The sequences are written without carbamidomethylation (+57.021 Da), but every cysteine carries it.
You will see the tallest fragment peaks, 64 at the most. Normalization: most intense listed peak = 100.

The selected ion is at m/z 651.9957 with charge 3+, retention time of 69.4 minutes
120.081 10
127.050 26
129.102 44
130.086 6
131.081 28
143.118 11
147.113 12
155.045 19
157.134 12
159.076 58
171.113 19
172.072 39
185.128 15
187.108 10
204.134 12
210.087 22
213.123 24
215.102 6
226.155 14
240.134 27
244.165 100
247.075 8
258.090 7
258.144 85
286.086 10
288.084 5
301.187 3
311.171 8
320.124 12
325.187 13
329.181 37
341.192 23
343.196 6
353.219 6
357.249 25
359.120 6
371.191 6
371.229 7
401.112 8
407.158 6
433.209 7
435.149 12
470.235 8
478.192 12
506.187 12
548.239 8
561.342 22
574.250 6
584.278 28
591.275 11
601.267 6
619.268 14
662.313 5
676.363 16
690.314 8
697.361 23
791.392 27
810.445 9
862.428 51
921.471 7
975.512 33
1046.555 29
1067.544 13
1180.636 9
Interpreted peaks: y1 (147.113), y2 (204.134), y3 (341.192), y4 (470.235), y5 (584.278), y6 (697.361), y7 (810.445), y9 (1067.544), y10 (1180.636), b2 (172.072), y1-18 (129.102), y1-17 (130.086), y2-17 (187.108), y8-17 (921.471), b2-17 (155.045), b3-17 (286.086), b4-17 (401.112), int(EKL-18) (353.219), int(LEQ) (371.191), int(EKL) (371.229)
Leading candidate: GNMDVEKLEQLINEHGK
Match probability: 0.99
Mods: none
Elemental formula: C82H136N24O29S
Taxon: Treponema denticola
Probable second peptide in the scan: SAVALADDGFLPK, 2+, precursor 652.35. Ions: b2 (159.076), y2 (244.165), b3 (258.144), b4 (329.181), y3 (357.249), y5 (561.342), y6 (676.363), y7 (791.392), y8 (862.428), y9 (975.512), y10 (1046.555)

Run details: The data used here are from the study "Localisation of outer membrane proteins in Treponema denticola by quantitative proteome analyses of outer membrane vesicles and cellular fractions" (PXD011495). Sample organism: Treponema denticola ATCC 35405. The sample: strain: ATCC 35405. Enzymatic digestion was performed using trypsin. MS/MS acquired on Q Exactive.